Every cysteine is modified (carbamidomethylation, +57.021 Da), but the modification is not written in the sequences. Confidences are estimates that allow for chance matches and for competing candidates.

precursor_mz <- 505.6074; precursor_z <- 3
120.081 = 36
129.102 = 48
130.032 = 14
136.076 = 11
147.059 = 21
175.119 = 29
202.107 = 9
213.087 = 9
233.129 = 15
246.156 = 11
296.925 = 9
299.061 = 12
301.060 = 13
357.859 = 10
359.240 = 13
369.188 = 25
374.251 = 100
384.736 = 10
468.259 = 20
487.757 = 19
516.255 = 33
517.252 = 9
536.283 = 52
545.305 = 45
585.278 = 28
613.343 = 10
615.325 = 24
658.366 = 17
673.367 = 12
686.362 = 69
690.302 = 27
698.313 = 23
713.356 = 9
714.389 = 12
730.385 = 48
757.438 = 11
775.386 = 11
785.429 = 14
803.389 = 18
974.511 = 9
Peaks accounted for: y1 = 175.119, y2 = 246.156, y3 = 359.240, y5 = 545.305, y6 = 673.367, y7 = 730.385, b4 = 468.259, b5 = 615.325, b6 = 686.362, b7 = 785.429, y7-NH3 = 713.356, a6 = 658.366, a7 = 757.438, Imm-F = 120.081
Best match: RPVDFAVGQGELAR
Confidence: 99%
Modified residues: none
Calculated mass: 1513.8001 Da
Mass error: +0.2 ppm
Matched intensity: 39%
Bond coverage: 9 of 13
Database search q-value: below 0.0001
Protein: Soluble NSF Attachment Protein (SNAP) Receptor (SNARE) (SNR12, D8LCV7)
Location: 4-17
Neutral mass: 1513.800 Da
Residues whose order the peaks leave open: R1-D4, G10-E11

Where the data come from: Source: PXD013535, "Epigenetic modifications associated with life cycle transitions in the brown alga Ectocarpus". The sample was taken from Ectocarpus siliculosus. Sample details: strain: Ec32; material: histones from isolated nuclei; extract: acid-extracted histones, SDS-PAGE gel band, protease digest. The sample was digested using trypsin. The peptide ions were fragmented by HCD; the mass spectrometer was Q Exactive HF-X.